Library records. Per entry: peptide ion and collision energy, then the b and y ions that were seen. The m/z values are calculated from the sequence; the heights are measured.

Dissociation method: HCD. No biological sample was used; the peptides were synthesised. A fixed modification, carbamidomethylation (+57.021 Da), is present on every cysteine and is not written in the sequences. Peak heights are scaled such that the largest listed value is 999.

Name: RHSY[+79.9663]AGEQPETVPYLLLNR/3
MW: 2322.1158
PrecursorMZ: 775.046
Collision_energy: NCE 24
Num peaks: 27
289.162 10 y2
402.246 30 y3
441.169 50 b7^2
444.769 220 y7^2
494.303 20 y8^2
505.198 260 b8^2
515.330 30 y4
553.724 10 b9^2
618.246 150 b10^2
628.414 30 y5
657.874 380 y11^2
668.770 160 b11^2
718.304 130 b12^2
721.904 10 y12^2
766.830 10 b13^2
791.477 10 y6
848.362 10 b14^2
881.330 90 b7
888.530 999 y7
904.904 10 b15^2
961.446 10 b16^2
987.599 80 y8
1009.389 470 b8
1088.646 110 y9
1217.689 10 y10
1314.742 160 y11
1435.600 60 b12

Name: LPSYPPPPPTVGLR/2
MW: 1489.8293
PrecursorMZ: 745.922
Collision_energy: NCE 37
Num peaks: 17
175.119 50 y1
211.144 200 b2
298.176 190 b3
345.224 20 y3
370.227 330 y7^2
418.753 380 y8^2
444.293 30 y4
461.239 20 b4
467.279 360 y9^2
515.806 130 y10^2
642.393 160 y6
739.446 290 y7
836.499 609 y8
933.552 689 y9
1030.604 999 y10
1193.668 30 y11
1280.700 100 y12

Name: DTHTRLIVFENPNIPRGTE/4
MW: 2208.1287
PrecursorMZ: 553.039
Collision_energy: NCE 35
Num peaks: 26
148.060 180 y1
217.082 30 b2
280.145 60 y5^2
306.148 20 b5^2
354.141 20 b3
362.690 70 b6^2
419.233 140 b7^2
442.235 120 y8^2
455.188 10 b4
462.231 30 y4
468.767 270 b8^2
542.301 130 b9^2
559.283 999 y5
606.822 260 b10^2
611.290 20 b5
654.350 10 b17^3
663.844 220 b11^2
672.367 120 y6
724.374 30 b6
769.392 30 b13^2
786.410 60 y7
837.458 80 b7
883.463 10 y8
936.526 110 b8
1083.595 20 b9
1212.637 20 b10

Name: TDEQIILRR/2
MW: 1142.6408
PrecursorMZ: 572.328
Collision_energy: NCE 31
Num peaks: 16
175.119 210 y1
217.082 100 b2
331.220 10 y2
335.740 10 y5^2
346.124 60 b3
399.769 220 y6^2
444.304 40 y3
464.290 999 y7^2
474.183 100 b4
521.804 40 y8^2
557.388 70 y4
587.267 60 b5
670.472 40 y5
700.351 30 b6
798.531 20 y6
969.536 120 b8

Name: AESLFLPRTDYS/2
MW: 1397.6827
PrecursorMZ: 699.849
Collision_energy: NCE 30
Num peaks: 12
106.050 30 y1
201.087 330 b2
269.113 40 y2
288.119 310 b3
401.203 90 b4
548.271 70 b5
738.342 999 y6
851.426 470 y7
998.494 679 y8
1111.578 110 y9
1130.584 50 b10
1198.610 210 y10

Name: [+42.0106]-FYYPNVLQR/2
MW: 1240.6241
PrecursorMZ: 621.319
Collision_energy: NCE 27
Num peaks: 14
175.119 30 y1
303.178 20 y2
353.150 480 b2
363.716 300 y6^2
416.262 50 y3
445.248 190 y7^2
515.330 10 y4
516.213 50 b3
526.780 30 y8^2
629.373 40 y5
726.426 999 y6
826.377 10 b6
889.489 160 y7
1052.552 30 y8

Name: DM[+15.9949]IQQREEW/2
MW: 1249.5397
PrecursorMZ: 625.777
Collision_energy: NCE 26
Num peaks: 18
205.097 390 y1
263.070 999 b2
334.140 40 y2
376.154 250 b3
394.690 30 b6^2
438.204 10 y6^2
459.211 80 b7^2
494.746 70 y7^2
504.212 90 b4
523.732 150 b8^2
568.264 40 y8^2
619.283 260 y4
632.271 50 b5
747.342 350 y5
875.401 589 y6
917.415 170 b7
988.485 500 y7
1046.457 370 b8

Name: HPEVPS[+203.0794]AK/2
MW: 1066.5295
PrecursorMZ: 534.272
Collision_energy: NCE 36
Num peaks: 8
147.113 320 y1
218.150 160 y2
235.119 869 b2
364.162 230 b3
417.216 100 y6^2
463.230 999 b4
560.283 30 b5
930.478 30 y7

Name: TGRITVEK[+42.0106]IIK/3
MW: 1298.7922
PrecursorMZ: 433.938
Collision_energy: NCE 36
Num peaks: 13
147.113 759 y1
260.197 609 y2
315.178 589 b3
373.281 220 y3
428.262 330 b4
529.309 999 b5
543.386 360 y4
599.880 70 y10^2
628.378 190 b6
672.429 659 y5
757.420 220 b7
771.497 80 y6
927.526 190 b8